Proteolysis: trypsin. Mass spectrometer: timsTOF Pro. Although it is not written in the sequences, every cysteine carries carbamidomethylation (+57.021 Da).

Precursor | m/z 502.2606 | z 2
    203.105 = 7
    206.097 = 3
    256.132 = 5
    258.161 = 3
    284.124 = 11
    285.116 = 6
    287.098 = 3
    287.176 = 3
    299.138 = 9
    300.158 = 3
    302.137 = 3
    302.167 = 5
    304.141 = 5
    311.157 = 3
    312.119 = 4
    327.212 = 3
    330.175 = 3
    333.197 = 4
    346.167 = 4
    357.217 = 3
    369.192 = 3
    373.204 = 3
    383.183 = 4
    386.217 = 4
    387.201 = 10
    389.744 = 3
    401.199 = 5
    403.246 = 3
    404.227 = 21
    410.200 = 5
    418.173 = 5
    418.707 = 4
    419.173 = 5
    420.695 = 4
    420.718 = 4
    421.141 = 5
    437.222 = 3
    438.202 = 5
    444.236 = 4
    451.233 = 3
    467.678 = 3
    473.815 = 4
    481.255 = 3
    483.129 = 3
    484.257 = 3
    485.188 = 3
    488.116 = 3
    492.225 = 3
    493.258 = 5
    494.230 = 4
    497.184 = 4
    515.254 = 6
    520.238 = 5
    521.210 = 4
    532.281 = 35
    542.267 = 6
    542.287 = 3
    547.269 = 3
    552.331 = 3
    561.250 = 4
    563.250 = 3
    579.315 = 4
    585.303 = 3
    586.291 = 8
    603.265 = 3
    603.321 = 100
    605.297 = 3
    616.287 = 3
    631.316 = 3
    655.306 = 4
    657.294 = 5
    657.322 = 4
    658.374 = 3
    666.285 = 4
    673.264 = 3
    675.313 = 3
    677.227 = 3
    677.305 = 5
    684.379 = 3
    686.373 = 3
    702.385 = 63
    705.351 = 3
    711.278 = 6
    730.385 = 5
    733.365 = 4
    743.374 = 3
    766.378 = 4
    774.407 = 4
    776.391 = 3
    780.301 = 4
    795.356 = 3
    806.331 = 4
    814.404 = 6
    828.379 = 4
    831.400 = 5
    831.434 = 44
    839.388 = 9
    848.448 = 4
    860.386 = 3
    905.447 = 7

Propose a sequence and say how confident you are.
ATEVAQQTR
Match confidence: high, 99%

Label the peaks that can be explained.
y2-H2O+: 258.161
b3-H2O+: 284.124
internal-EVA: 300.158
b3+: 302.137
y5++: 302.167
y3-H2O+: 386.217
y3-NH3+: 387.201
b4+: 401.199
y3+: 404.227
parent-H2O++: 493.258
y4-NH3+: 515.254
y4+: 532.281
y5-H2O+: 585.303
y5-NH3+: 586.291
y5+: 603.321
y6-H2O+: 684.379
y6+: 702.385
y7-NH3+: 814.404
y7+: 831.434

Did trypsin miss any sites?
No.

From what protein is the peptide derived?
DUF883 domain-containing protein (CCNA_03579, A0A0H3CDR1), residues 41 to 49.

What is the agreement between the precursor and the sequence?
A theoretical m/z of 502.2620 puts the error at -2.8 ppm.

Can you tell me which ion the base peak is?
What appears at m/z 603.321 is y5+, namely the last 5 residues (AQQTR), charge 1+.